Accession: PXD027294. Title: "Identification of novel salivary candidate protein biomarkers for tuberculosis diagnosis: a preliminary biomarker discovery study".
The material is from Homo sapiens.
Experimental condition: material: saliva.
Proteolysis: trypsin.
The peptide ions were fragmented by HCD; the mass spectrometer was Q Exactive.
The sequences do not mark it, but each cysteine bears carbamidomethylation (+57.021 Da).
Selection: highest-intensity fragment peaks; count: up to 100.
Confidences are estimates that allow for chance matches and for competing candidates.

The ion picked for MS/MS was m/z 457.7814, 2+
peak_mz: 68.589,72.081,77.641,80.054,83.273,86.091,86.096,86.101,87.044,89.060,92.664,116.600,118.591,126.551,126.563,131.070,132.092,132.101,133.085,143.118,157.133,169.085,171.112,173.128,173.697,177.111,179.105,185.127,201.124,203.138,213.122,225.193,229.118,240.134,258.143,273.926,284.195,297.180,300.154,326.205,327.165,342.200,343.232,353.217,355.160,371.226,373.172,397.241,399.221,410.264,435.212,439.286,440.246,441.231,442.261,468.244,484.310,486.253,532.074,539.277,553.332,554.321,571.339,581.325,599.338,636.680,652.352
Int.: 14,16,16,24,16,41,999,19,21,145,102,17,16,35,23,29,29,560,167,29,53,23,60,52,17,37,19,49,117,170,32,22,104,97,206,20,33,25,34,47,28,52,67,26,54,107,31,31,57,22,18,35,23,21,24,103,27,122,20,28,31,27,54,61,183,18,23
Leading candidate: LSGLLDLAL
How sure: 99%
Modifications: none; Precursor error: -0.2 ppm; Matched intensity: 65%; Bond coverage: 7 of 8; From protein: Alpha-amylase 1A (AMY1A, P0DUB6); Neutral mass: 913.548 Da; Termini: one end was not made by the enzyme
Interpreted peaks: y1 at 132.101, y2 at 203.138, b2 at 201.124, b3 at 258.143, b4 at 371.226, b5 at 484.310, b6 at 599.338, y2-H2O at 185.127, b3-H2O at 240.134, b4-H2O at 353.217, b6-H2O at 581.325, a2 at 173.128, a4 at 343.232, a6 at 571.339, int(GL-CO) at 143.118, int(GL) at 171.112, int(LD) at 229.118, int(GLL) at 284.195, int(DLA) at 300.154, int(LLD) at 342.200, int(GLLD) at 399.221, immonium L/I at 86.096